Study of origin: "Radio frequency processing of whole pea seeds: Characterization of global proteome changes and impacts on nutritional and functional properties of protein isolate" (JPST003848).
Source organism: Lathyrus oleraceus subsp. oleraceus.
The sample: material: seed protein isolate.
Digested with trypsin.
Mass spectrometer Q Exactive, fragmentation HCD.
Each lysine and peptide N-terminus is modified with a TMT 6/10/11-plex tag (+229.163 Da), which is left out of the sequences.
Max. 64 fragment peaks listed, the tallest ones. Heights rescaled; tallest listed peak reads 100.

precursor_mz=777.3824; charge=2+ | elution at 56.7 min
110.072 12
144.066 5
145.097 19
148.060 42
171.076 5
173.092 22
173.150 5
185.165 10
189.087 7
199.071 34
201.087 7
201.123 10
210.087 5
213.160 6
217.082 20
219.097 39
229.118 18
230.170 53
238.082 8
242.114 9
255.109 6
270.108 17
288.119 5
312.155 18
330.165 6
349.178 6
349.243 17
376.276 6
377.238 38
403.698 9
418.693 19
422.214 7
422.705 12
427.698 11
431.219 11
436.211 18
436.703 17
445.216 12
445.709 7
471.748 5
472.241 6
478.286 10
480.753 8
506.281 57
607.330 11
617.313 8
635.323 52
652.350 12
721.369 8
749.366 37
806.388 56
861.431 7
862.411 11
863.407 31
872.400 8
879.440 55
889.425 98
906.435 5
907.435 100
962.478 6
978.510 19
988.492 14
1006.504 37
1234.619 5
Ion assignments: y1 (148.060); y2 (219.097); b1 (377.238); b2 (506.281); b3 (635.323); b4 (749.366); b5 (806.388); b6 (907.435); b7 (1006.504); b9 (1234.619); y2-H2O (201.087); b3-H2O (617.313); b6-H2O (889.425); b7-H2O (988.492); a1 (349.243); a2 (478.286); a3 (607.330); a4 (721.369); a6 (879.440); a7 (978.510); internal-TA-CO (145.097); internal-TA (173.092); internal-VI-CO (185.165); internal-DT-CO (189.087); internal-DT-H2O (199.071); internal-TV (201.123); internal-VI (213.160); internal-DT (217.082); internal-ID (229.118); internal-DTA-H2O (270.108); internal-DTA (288.119); internal-IDT-H2O (312.155); internal-IDT (330.165); whole tag (230.170)
Suggested sequence: FEENGTVIDTAE
Match confidence: high
Other candidates: n/a
Elemental formula: C64[13C]4H105N14[15N]O26; Precursor error: +2.7 ppm; Share of listed intensity explained: 77%; Cleavages seen: 10 of 11; Protein match: Poly [ADP-ribose] polymerase (KIW84_074439, A0A9D4VTX5); Location: 802-813; Neutral mass: 1552.750 Da; Residues whose order the peaks leave open: I8-D9